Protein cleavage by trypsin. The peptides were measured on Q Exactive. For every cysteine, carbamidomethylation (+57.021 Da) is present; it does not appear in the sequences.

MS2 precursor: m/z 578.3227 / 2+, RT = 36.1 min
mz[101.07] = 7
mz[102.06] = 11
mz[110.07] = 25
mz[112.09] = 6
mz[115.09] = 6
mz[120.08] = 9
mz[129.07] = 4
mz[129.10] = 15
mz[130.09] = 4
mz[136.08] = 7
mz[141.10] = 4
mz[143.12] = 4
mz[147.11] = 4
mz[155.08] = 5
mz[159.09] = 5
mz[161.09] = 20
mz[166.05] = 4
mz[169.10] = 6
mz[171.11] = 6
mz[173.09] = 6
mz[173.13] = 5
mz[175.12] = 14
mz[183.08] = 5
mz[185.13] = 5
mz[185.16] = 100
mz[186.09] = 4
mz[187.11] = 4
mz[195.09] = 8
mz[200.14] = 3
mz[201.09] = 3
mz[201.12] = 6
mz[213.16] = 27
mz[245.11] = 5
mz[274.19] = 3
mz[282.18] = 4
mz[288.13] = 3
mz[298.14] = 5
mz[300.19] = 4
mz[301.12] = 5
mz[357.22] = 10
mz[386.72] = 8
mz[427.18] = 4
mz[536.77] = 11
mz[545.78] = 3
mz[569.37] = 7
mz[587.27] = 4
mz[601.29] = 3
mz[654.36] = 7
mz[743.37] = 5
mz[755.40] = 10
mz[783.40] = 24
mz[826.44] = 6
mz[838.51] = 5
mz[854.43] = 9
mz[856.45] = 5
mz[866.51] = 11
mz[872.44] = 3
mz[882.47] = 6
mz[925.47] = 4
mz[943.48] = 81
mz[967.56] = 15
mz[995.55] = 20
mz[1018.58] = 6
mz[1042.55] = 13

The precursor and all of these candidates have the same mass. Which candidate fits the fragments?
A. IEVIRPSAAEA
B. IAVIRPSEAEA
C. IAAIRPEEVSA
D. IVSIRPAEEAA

Answer: D (IVSIRPAEEAA).

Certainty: 99%
What each peak is: imm(E) 102.06, imm(R-NH3) 112.09, internal PA-CO 141.10, y2 161.09, internal PA 169.10, internal AE-CO 173.09, internal SI-CO 173.13, internal AE-H2O 183.08, a2 185.16, internal VS 187.11, internal AE 201.09, internal SI 201.12, b2 213.16, b3-H2O 282.18, internal PAE 298.14, b3 300.19, internal SIR 357.22, internal PAEE 427.18, b5 569.37, y6 587.27, y7 743.37, a8 838.51, y8 856.45, b8 866.51, y9-H2O 925.47, y9 943.48, a9 967.56, b9 995.55, y10 1042.55